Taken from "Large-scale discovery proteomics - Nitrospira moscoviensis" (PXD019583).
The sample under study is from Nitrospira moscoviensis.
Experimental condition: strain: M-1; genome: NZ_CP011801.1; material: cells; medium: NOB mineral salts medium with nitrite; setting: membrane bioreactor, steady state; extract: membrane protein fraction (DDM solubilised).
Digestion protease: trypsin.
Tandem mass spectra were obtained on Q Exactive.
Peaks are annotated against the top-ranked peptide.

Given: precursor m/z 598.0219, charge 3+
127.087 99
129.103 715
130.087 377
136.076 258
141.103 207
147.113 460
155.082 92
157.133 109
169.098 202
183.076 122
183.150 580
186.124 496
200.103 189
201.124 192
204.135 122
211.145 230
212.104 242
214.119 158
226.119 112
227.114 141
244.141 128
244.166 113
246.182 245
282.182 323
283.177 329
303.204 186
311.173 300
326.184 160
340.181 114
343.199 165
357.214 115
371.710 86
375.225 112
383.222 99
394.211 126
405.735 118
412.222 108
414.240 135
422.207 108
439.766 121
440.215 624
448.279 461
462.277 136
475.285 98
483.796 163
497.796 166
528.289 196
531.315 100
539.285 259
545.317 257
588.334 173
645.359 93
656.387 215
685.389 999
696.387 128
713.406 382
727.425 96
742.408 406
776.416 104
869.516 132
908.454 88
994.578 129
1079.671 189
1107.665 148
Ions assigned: y1 = 147.113; y2 = 246.182; y3 = 375.225; y5 = 531.315; y6 = 588.334; y7 = 685.389; y7²⁺ = 343.199; y9 = 869.516; b2 = 244.141; b5 = 528.289; b6 = 713.406; b7²⁺ = 405.735; b8²⁺ = 462.277; b9 = 994.578; b9²⁺ = 497.796; b10 = 1107.665; y1-H2O = 129.103; y1-NH3 = 130.087; y3-H2O = 357.214; b2-NH3 = 227.114; b6-NH3 = 696.387; a10 = 1079.671; int PGG = 212.104; int GGV = 214.119; int PIA = 282.182; int PGGV = 311.173; int PGGVE = 440.215; int PGGVEV = 539.285
Top hit: SRIGNK[Carbamidomethyl]PIAIPGGVEVK
Assignment confidence: medium
Also possible: nothing close
Observed mass: 1791.044 Da